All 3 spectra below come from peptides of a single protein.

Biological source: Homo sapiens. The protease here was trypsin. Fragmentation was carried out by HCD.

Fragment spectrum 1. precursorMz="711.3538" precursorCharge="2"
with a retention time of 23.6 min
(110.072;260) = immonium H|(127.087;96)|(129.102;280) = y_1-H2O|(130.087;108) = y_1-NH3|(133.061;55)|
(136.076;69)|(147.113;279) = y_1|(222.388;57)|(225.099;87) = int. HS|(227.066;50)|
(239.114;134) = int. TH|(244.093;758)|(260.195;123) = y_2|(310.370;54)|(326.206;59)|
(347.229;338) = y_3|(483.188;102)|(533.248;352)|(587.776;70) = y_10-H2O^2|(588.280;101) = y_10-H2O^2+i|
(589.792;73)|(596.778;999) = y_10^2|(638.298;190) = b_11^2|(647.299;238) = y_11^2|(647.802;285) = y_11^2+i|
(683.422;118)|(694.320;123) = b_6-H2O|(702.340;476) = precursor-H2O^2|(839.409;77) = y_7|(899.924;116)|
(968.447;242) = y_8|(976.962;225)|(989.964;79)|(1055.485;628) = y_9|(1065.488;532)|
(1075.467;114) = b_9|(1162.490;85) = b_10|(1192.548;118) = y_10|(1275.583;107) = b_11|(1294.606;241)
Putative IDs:
* KTHSEEFTN(deam)SLK | 90%

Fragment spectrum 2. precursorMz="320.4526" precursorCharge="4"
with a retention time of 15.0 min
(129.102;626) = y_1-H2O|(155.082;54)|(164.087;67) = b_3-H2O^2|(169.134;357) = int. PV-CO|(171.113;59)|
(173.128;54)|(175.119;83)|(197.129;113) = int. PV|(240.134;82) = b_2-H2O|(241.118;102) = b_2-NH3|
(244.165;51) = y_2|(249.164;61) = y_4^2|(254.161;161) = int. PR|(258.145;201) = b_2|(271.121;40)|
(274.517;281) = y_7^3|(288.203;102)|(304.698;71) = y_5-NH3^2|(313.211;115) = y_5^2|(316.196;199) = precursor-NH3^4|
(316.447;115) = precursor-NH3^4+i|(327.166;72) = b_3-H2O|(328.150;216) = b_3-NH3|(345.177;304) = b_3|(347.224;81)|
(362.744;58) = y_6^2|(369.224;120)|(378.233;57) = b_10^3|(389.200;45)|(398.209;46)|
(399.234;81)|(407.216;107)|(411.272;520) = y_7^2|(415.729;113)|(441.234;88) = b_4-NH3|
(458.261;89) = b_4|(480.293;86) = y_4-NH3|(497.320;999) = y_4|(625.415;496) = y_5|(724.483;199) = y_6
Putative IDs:
* KESLPVKPRPK | 99%

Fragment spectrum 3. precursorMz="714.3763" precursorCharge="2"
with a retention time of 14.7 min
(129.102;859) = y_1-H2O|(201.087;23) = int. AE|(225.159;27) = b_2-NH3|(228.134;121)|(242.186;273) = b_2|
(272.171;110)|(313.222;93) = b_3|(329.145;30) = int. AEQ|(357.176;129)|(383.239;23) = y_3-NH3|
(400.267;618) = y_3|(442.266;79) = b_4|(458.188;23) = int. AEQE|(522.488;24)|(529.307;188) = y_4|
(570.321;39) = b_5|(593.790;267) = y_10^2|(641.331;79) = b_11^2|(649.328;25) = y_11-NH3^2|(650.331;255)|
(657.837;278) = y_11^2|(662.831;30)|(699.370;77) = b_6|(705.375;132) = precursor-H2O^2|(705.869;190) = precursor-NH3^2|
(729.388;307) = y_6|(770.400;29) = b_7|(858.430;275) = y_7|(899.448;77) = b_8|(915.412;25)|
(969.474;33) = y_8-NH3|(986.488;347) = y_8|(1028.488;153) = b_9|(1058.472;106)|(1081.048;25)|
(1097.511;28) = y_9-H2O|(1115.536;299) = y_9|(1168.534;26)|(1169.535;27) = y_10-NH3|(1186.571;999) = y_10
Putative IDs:
* LKAEQEAEEPRK | 99%

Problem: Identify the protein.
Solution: SH2 domain-containing protein 4A (SH2D4A, Q9H788).

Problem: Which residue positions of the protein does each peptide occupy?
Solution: KESLPVKPRPK (49-59), LKAEQEAEEPRK (104-115), KTHSEEFTNSLK (115-126).

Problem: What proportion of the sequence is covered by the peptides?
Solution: Together they cover 34 out of 454 residues (7%).